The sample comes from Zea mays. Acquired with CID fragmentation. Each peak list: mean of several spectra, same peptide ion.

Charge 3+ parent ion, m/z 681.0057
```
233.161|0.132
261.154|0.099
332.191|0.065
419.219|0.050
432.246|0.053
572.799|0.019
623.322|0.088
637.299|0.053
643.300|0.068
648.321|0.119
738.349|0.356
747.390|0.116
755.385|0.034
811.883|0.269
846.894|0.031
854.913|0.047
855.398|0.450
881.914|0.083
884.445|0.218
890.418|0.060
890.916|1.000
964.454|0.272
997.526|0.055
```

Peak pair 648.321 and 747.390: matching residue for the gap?
Spacing 99.069 -> valine (V), residue mass 99.068.

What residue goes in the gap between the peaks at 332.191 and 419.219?
The peaks are 87.028 apart, matching serine (S) with residue mass 87.032.

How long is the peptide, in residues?
A total of 18 residues.

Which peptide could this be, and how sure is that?
IFASFN(+0.98)DTFIHVTDLSGR (0.99)

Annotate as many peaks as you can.
233.161 = a2, 261.154 = b2, 332.191 = b3, 419.219 = b4, 432.246 = y4, 572.799 = y10++, 623.322 = y11++, 643.300 = y17+++, 648.321 = y6, 738.349 = y13++, 747.390 = y7, 811.883 = y14++, 855.398 = y15++, 881.914 = y16-H2O++, 884.445 = y8, 890.916 = y16++, 964.454 = y17++, 997.526 = y9